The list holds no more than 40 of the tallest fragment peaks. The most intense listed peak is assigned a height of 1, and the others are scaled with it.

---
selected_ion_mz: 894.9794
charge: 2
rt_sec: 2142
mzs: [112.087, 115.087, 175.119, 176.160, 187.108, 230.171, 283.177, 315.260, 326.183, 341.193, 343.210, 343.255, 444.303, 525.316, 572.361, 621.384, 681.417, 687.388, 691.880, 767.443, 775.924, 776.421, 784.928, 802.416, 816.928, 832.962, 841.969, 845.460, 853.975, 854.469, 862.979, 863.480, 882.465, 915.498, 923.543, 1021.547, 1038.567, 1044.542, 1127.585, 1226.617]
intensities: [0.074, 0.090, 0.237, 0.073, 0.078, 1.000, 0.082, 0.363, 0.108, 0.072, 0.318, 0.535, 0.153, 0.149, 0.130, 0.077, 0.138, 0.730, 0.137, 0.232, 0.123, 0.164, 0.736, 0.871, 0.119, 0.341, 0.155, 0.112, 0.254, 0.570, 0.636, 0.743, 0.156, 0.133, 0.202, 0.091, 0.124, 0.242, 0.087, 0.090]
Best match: (tmt)-LTQDDLEM(ox)VRPAR
Confidence: 99%
Could also be: none in contention
Error: +2.2 ppm; Explained intensity: 64%; Backbone bonds with an ion: 9 of 12; From protein: Titin (Ttn, A2ASS6)
Marked peaks: R-NH3 immonium = 112.087, y1 = 175.119, intact tag = 230.171, a1 = 315.260, y3-NH3 = 326.183, y3 = 343.210, b1 = 343.255, b2 = 444.303, b3 = 572.361, y6-CH4SO = 681.417, b4 = 687.388, b5 = 802.416, precursor-CH4SO 2+ = 862.979, precursor-CH4SO 2+ M+1 = 863.480, b6 = 915.498, y8-CH4SO = 923.543, y9-CH4SO = 1038.567, b7 = 1044.542, b8-CH4SO = 1127.585

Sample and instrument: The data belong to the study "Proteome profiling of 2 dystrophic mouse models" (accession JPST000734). Organism of origin: Mus musculus. Recorded for this sample: strain: C57BL/6 background; material: tibialis anterior muscle; health: mixed: healthy and Duchenne muscular dystrophy models; time: 16 weeks of age; multiplexed genotypes: wild type, mdx, mdx52 (3 mice each); fraction: IEF fraction 52. Proteolytic enzyme: trypsin. Spectra were acquired by HCD fragmentation; the instrument was Q Exactive.